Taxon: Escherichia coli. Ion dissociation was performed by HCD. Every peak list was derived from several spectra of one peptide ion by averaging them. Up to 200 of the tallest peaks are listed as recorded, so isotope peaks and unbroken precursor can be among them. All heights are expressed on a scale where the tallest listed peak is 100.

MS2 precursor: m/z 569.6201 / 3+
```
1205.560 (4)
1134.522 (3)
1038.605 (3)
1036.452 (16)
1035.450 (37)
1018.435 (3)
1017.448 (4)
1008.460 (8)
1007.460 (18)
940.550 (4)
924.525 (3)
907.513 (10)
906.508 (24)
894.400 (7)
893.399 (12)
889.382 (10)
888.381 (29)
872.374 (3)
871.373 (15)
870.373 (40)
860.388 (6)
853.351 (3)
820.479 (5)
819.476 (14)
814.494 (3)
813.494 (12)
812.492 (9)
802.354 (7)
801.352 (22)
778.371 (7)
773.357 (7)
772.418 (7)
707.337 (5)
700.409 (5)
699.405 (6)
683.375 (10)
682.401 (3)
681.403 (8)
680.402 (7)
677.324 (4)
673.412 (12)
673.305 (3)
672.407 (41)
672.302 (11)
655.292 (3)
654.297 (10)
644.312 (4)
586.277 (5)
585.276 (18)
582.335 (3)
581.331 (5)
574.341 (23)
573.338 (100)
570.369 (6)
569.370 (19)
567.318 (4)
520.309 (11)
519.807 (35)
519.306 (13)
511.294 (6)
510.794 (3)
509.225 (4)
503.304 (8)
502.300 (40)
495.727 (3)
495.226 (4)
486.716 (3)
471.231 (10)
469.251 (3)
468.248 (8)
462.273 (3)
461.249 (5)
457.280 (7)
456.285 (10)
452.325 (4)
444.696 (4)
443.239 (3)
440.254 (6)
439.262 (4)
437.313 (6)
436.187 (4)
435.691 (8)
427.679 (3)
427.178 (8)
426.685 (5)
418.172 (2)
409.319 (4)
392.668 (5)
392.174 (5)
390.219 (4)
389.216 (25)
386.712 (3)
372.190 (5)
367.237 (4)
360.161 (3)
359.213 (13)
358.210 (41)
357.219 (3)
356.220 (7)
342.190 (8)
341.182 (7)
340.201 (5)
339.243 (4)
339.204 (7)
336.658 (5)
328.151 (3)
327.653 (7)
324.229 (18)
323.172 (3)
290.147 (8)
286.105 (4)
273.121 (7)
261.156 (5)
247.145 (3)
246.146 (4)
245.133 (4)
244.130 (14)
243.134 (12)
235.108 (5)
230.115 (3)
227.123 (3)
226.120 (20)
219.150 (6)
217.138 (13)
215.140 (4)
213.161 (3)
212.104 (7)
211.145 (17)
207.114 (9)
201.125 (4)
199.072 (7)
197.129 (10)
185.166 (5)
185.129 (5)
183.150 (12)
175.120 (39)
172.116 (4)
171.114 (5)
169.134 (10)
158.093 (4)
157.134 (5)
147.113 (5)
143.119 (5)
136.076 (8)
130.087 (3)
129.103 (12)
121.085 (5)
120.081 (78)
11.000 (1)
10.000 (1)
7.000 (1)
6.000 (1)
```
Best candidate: RANENSESFVALVDR (99%)
Share of listed intensity explained: 58% | Bonds covered: 12 of 14 | Stretches of unproven order: R1-N3
Peaks accounted for:
573.338 → y5
120.081 → imm F
672.407 → y6
502.300 → y4
870.373 → b8-H2O
175.120 → y1
1035.450 → b9
888.381 → b8
389.216 → y3
906.508 → y8
574.341 → y5 iso1
801.352 → b7
1007.460 → a9
585.276 → b5
1036.452 → b9 iso1
871.373 → b8-H2O iso1
819.476 → y7
673.412 → y6 iso1
672.302 → b6
907.513 → y8 iso1
471.231 → b4
889.382 → b8 iso1
654.297 → b6-H2O
207.114 → int. SF-CO
1008.460 → a9 iso1
342.190 → b3
290.147 → y2
503.304 → y4 iso1
435.691 → b8-H2O++
327.653 → b6-H2O++
773.357 → a7
273.121 → y2-NH3
802.354 → b7 iso1
860.388 → a8
219.150 → int. FV-CO
143.119 → int. VA-CO
185.129 → int. AL
392.174 → b7-H2O++
820.479 → y7 iso1
235.108 → int. SF
372.190 → y3-NH3
157.134 → int. AL-CO
171.114 → int. VA
121.085 → imm F iso1
336.658 → b6++
185.166 → int. LV-CO
392.668 → b7-NH3++
586.277 → b5 iso1
644.312 → a6
390.219 → y3 iso1
436.187 → b8-H2O++ iso1
444.696 → b8++
1205.560 → b11
158.093 → y1-NH3
1017.448 → b9-H2O
509.225 → b9-H2O++
1018.435 → b9-NH3
655.292 → b6-H2O iso1
443.239 → a4
673.305 → b6 iso1
872.374 → b8-H2O iso2
213.161 → int. LV
247.145 → int. FV
328.151 → b6-H2O++ iso1
1134.522 → b10